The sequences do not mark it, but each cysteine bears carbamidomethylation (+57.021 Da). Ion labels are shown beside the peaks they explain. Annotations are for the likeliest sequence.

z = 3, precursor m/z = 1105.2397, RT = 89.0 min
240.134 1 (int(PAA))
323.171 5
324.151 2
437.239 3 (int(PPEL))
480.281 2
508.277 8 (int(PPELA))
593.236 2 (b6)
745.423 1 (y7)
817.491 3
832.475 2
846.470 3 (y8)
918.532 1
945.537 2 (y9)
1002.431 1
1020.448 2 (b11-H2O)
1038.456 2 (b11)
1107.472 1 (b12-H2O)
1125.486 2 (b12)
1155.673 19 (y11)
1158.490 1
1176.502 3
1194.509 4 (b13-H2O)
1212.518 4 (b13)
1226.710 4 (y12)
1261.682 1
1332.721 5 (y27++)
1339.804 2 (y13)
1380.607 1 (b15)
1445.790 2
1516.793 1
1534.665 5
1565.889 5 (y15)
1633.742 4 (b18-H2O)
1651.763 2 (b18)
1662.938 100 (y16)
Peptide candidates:
#1 SGGPM(ox)FGSTSLSSPAATVPPELAPLVTSQQAIAK | 90%
PTMs: oxidation on M5
Chemical formula: C145H237N37O49S
From protein: CID domain-containing protein (SMACR_04470, A0A8S8ZYL9)
Position in protein: 137-170
Taxon: Sordaria macrospora
Measured neutral mass: 3312.697 Da
Stretches of unproven order: S1-F6, S8-L11, P14-A15, A16-V18, P20-E21, P24-L25, S28-K34

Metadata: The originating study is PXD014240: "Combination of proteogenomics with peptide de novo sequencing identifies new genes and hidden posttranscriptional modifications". The sample derives from Sordaria macrospora. Sample details: strain: R19027 (wild type); genotype: wild type; genome: PRJNA391581; material: mycelium; time: 7 days; medium: BMM liquid medium; method: trypsin digestion, pH 8. The enzyme used for digestion was trypsin.